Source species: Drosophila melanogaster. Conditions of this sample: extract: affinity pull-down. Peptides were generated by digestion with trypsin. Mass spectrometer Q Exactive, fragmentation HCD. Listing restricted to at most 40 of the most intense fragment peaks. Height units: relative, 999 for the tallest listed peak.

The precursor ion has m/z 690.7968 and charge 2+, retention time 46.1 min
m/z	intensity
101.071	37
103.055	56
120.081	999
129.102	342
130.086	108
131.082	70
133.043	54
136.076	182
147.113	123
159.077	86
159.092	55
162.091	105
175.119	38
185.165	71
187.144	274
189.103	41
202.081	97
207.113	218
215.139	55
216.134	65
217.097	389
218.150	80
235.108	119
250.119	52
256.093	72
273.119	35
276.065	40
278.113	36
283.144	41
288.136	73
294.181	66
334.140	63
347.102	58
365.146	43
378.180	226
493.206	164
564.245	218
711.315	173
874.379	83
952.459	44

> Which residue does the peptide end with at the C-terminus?
The residue is lysine (K).

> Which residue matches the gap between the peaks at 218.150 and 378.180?
The gap amounts to 160.030; the matching residue is cysteine (C) with carbamidomethylation at residue mass 160.031.

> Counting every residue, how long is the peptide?
Its length is 12 residues.

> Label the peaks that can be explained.
147.11 = y1 +K; 218.15 = y2 +A; 378.18 = y3 +C[Carbamidomethyl]; 493.21 = y4 +D; 564.25 = y5 +A; 711.32 = y6 +F; 874.38 = y7 +Y; 235.11 = b2 +FS; 129.10 = y1-H2O; 130.09 = y1-NH3; 217.10 = b2-H2O; 288.14 = b3-H2O; 207.11 = a2; 131.08 = internal-SA-CO; 159.08 = internal-SA; 202.08 = internal-SN; 250.12 = internal-NY-CO; 273.12 = internal-ASN; 276.07 = internal-DC[Carbamidomethyl]; 278.11 = internal-NY; 334.14 = internal-FAD; 347.10 = internal-ADC[Carbamidomethyl]; 365.15 = internal-SNY; 120.08 = immonium F; 133.04 = immonium C(cam); 136.08 = immonium Y

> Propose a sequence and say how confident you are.
FSASNYFADC[Carbamidomethyl]AK
Confidence: 0.99

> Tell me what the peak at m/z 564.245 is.
The ion at m/z 564.245 is y5, corresponding to the last 5 residues (ADCAK), charge 1+.

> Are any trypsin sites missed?
None.